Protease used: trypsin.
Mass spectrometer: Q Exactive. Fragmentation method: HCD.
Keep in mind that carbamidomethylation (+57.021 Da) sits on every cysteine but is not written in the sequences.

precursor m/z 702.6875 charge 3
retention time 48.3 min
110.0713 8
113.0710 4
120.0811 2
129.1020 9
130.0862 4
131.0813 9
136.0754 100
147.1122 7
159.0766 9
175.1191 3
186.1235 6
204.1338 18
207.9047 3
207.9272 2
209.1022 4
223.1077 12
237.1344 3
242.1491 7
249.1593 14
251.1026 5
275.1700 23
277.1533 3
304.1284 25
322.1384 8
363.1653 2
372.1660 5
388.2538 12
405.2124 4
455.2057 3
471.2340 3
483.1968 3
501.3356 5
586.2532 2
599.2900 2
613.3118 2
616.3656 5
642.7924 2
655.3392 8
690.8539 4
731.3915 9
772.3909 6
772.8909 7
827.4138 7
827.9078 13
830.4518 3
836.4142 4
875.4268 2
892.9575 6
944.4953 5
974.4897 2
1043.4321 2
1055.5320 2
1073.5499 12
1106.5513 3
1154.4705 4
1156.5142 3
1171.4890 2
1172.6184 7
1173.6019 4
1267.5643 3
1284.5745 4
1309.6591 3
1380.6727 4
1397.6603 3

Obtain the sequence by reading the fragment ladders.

Precursor (3+) at m/z 702.6875: neutral mass 2105.041 Da.

Starting from water plus a proton (19.018), the y series reads from the C-terminus:
y1 147.1122: +128.0944 = K
y2 204.1338: +57.0216 = G
y3 275.1700: +71.0362 = A
y4 388.2538: +113.0838 = L/I
y5 501.3356: +113.0818 = L/I
y6 616.3656: +115.0300 = D
y7 731.3915: +115.0259 = D
y8 830.4518: +99.0603 = V
y9 944.4953: +114.0435 = N
y10 1073.5499: +129.0546 = E
y11 1172.6184: +99.0685 = V
y12 1309.6591: +137.0407 = H
Final y -> MH+: 796.39 = an unresolved gap

b ladder, starting at 1.007 for a proton, read from the N-terminus:
b2 159.0766: +158.0693 = a gap that may be A + S, or G + T (this step gives no order)
b3 322.1384: +163.0618 = Y

Across the two ladders, b 322.1384 to the complement of y 1309.6591: 475.26 = an unresolved gap

These steps get as far as (158.0693 Da)Y(475.26 Da)HVENVDDLLAGK, leaving the gaps open. Leu and Ile weigh the same, so both are written L.

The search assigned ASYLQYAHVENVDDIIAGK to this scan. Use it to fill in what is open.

The gap of 158.0693 is AS, calculated 158.069.
The gap of 475.26 is LQYA, calculated 475.243.
The whole peptide comes to 2105.043 Da, against 2105.041 measured.

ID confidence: near certain, 99%
Ions assigned: Imm-Y (136.08), b3-H2O (304.13), y3 (275.17), y2 (204.13), int(YL-CO) (249.16), y15-NH3²⁺ (827.91), y4 (388.25), int(SY-CO) (223.11), y10 (1073.55), a2 (131.08), y1-H2O (129.10), b2 (159.08), y7 (731.39), y12²⁺ (655.34), b3 (322.14), Imm-H (110.07), y15-H2O²⁺ (827.41), int(LQ) (242.15), y1 (147.11), y11 (1172.62), y14²⁺ M+1 (772.89), y16²⁺ (892.96), y2-H2O (186.12), y14²⁺ (772.39), y5 (501.34), int(SY) (251.10), int(YAH) (372.17), y6 (616.37), y9 (944.50), int(YLQ) (405.21), int(AH) (209.10), y13²⁺ (690.85), y1-NH3 (130.09), y15²⁺ (836.41), y12 (1309.66), int(YL) (277.15), int(HV) (237.13), int(YAHV) (471.23), y8 (830.45), y10-H2O (1055.53), int(QYA) (363.17), y17²⁺ (974.49)